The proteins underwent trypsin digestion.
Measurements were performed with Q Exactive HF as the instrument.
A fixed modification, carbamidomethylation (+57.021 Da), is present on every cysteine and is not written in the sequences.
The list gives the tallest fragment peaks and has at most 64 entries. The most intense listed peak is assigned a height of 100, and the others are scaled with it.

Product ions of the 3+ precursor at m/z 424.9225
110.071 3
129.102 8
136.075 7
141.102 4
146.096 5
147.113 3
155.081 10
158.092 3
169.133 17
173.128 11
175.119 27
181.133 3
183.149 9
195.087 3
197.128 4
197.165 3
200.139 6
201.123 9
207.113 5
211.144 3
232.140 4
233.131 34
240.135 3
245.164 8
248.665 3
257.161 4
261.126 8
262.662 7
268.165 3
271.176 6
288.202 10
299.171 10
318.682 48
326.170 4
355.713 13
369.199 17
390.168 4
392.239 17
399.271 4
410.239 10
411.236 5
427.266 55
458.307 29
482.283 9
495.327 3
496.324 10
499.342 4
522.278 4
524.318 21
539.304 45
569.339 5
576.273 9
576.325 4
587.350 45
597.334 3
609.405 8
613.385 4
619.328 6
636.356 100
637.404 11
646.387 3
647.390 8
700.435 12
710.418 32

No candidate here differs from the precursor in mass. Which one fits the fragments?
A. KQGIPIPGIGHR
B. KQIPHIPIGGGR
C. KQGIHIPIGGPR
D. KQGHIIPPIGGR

A. The matched b and y ions number 11 for A, 3 for B, 3 for C and 3 for D.

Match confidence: 0.99
Assignments:
immonium H 110.07
internal PG 155.08
y1-NH3 158.09
y1 175.12
internal IP-CO 183.15
internal GH 195.09
internal IP 211.14
y4-NH3++ 233.13
b2-NH3 240.14
b2 257.16
b5++ 262.66
internal GIP 268.17
internal QGI 299.17
y6++ 318.68
y3 369.20
a4 399.27
b4-NH3 410.24
b4 427.27
y4 482.28
a5 496.32
y5-NH3 522.28
b5 524.32
y5 539.30
a6 609.41
y6-NH3 619.33
y6 636.36
b6 637.40
Likely interfering peptide: M(+15.99)LEGIIR (2+, m/z 424.24): b2 261.13, y2 288.20, b3 390.17, y4 458.31, y5 587.35, y6 700.44